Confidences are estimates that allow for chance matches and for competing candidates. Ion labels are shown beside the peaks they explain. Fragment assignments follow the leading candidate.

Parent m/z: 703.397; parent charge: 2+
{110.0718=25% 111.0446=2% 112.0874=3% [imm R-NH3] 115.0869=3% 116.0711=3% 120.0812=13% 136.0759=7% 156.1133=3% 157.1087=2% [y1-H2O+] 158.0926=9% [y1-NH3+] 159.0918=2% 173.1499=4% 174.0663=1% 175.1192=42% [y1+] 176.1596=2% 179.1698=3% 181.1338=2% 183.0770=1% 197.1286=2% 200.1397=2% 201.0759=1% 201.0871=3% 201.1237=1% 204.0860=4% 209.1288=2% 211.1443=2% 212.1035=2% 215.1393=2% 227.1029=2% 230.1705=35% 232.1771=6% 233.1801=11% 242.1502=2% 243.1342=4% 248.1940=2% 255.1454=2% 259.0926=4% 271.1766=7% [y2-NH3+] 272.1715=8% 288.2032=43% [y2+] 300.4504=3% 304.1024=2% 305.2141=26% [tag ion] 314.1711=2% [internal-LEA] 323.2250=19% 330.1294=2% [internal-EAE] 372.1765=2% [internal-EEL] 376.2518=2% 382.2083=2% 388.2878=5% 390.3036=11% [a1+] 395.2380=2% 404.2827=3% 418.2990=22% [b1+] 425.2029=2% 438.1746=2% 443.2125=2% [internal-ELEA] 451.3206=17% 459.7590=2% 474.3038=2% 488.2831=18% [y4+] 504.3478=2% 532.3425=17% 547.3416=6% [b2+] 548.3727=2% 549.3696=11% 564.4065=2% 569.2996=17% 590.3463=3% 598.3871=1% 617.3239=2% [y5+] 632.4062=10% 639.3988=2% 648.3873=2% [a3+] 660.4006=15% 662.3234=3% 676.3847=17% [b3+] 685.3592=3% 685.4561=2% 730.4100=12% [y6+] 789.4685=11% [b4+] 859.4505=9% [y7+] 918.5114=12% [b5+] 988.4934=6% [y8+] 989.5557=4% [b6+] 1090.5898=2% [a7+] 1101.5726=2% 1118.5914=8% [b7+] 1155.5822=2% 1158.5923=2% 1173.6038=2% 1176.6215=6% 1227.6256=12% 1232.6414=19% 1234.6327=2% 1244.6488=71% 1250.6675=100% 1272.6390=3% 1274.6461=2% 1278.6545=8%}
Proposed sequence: [TMTpro]-IEELEAELR (98%)
Modified residues: a TMTpro tag on the N-terminus | Chemical formula: C55[13C]7H105N13[15N]2O21 | Monoisotopic mass: 1404.7785 Da | Cleavages seen: 8 of 8 | Residues whose order the peaks leave open: none

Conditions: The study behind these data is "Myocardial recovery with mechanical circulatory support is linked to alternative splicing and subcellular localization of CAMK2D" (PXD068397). Taxonomy: Homo sapiens. Cleavage enzyme: trypsin. Instrument | Q Exactive HF-X. These are deconvoluted peaks, so an ion of higher charge, the precursor included, can appear at its 1+ m/z.